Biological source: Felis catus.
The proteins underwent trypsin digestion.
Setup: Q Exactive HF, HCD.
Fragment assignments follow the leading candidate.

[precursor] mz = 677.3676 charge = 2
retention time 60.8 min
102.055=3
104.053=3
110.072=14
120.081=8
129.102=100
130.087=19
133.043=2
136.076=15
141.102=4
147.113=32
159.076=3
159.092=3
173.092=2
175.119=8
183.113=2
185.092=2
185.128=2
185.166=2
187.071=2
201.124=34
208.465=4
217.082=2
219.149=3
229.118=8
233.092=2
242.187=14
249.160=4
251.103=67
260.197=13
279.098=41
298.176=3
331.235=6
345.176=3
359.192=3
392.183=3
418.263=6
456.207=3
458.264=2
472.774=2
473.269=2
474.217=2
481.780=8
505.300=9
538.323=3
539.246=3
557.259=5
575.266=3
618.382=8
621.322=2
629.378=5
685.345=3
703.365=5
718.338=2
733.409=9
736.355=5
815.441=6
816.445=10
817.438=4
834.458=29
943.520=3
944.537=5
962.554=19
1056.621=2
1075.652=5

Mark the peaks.
147.113 y1 +K, 260.197 y2 +L, 331.235 y3 +A, 418.263 y4 +S, 505.300 y5 +S, 618.382 y6 +I, 733.409 y7 +D, 834.458 y8 +T, 962.554 y9 +K, 481.780 y9^2+, 538.323 y10^2+ +L, 279.098 b2 +DY, 392.183 b3 +L, 621.322 b5 +KT, 736.355 b6 +D, 129.102 y1-H2O, 130.087 y1-NH3, 242.187 y2-H2O, 816.445 y8-H2O, 817.438 y8-NH3, 944.537 y9-H2O, 472.774 y9-H2O^2+, 473.269 y9-NH3^2+, 718.338 b6-H2O, 251.103 a2, 159.076 internal SA, 183.113 internal IS-H2O, 185.128 internal AL, 201.124 internal IS, 217.082 internal TD, 229.118 internal DI, 345.176 internal KTD, 359.192 internal ISSA, 458.264 internal LKTD, 136.076 Y immonium

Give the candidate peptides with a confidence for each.
1. DYLKTDISSALK, probability 99%